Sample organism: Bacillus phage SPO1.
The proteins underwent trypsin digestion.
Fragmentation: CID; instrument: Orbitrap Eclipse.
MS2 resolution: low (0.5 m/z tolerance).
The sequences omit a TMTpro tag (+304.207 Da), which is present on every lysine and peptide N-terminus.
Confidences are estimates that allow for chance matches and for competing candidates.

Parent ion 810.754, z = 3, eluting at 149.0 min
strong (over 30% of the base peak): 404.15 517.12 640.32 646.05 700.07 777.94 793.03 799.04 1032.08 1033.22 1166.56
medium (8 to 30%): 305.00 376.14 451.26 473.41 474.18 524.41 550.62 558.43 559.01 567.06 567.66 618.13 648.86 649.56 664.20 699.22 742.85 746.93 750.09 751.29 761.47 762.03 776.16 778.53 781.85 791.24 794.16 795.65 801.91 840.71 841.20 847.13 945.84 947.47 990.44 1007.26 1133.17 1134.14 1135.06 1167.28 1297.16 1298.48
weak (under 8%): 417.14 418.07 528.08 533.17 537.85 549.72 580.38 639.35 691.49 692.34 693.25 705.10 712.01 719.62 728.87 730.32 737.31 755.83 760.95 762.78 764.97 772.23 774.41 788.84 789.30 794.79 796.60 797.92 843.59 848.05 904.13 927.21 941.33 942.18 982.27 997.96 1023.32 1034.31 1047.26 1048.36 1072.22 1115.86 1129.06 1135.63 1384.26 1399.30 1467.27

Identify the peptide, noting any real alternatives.
#1 AIDENVTSYTPNAGYLELR (0.99)

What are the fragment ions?
y9(2+) 517.12, y10(2+) 567.06, b9-H2O(2+) 640.32, b9(2+) 649.56, b10(2+) 700.07, y13(2+) 742.85, y6 750.09, b5 847.13, b5 isotope 848.05, b16(2+) 1007.26, y9 1032.08, y9 isotope 1033.22, b7 1047.26, y10 1133.17